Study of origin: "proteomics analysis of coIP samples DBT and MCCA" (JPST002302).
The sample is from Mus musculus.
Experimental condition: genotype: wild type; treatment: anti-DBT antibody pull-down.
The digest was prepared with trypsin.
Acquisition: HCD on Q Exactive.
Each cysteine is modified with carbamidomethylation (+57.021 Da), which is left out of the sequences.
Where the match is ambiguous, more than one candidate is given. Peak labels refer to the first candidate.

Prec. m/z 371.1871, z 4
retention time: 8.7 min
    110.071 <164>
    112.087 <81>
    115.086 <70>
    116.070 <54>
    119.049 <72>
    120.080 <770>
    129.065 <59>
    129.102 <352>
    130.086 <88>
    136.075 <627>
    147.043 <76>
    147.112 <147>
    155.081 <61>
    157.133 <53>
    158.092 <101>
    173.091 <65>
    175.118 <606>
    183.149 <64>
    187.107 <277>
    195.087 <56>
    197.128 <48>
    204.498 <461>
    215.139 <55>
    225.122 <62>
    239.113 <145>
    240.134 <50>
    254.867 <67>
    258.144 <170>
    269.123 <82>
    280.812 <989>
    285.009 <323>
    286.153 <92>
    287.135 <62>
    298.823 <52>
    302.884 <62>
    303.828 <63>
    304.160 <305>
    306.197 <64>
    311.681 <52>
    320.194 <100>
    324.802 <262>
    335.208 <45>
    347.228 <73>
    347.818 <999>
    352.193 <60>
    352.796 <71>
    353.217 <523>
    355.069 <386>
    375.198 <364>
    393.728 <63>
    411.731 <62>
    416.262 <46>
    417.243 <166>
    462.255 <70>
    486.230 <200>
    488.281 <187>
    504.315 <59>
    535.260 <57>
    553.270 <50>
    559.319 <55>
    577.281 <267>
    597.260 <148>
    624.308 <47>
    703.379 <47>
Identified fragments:
y(1): 175.118
y(2): 304.160
y(3): 375.198
b(2)^2+: 129.102
b(6): 703.379
b(6)^2+: 352.193
y(1)-17: 158.092
y(2)-18: 286.153
y(2)-17: 287.135
y(4)-17: 486.230
imm(R-17): 112.087
imm(F): 120.080
Leading candidate: KKVM(ox)EAFEQAER
P(correct): 0.90
Not ruled out: nothing close
Modified residues: oxidation on M4
Molecular formula: C63H104N18O21S
Monoisotopic mass: 1480.7344 Da
Intensity explained: 27%
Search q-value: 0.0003
Protein: 2-oxoisovalerate dehydrogenase subunit alpha, mitochondrial (Bckdha, P50136)
Species: Mus musculus
Precursor neutral mass: 1480.719 Da
Order not shown by the fragments: V3-A6, F7-Q9